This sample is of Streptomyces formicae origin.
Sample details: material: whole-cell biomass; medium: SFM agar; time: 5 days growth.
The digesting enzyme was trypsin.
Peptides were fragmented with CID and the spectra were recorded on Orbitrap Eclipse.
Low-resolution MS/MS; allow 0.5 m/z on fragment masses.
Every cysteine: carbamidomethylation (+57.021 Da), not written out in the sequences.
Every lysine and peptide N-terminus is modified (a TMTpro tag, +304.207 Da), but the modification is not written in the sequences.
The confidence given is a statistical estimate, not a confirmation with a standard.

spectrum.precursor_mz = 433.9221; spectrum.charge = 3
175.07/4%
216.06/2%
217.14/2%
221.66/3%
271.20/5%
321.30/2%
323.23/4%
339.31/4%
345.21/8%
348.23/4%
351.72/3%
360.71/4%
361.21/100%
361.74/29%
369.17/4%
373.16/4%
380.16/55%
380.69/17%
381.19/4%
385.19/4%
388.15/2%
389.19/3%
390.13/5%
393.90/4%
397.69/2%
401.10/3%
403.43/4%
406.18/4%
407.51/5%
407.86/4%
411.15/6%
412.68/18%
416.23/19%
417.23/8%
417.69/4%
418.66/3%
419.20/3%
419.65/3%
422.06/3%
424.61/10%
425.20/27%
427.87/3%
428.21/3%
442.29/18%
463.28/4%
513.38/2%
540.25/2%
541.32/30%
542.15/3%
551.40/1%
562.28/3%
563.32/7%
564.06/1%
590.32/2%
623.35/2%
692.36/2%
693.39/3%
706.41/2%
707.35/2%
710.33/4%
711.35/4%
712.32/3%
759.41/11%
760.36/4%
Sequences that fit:
#1 HVPVM(+15.99)LQR: near certain, 98%
Mass error: -0.7 ppm; Matched intensity: 28%; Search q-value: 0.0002; Measured neutral mass: 1298.744 Da; Stretches of unproven order: P3-M5, L6-Q7
Fragment annotation:
- y1+, 175.07
- y6++, 380.16
- y3+, 416.23
- b1+, 442.29
- b2+, 541.32
- b2+ iso1, 542.15
- y6+, 759.41
- y6+ iso1, 760.36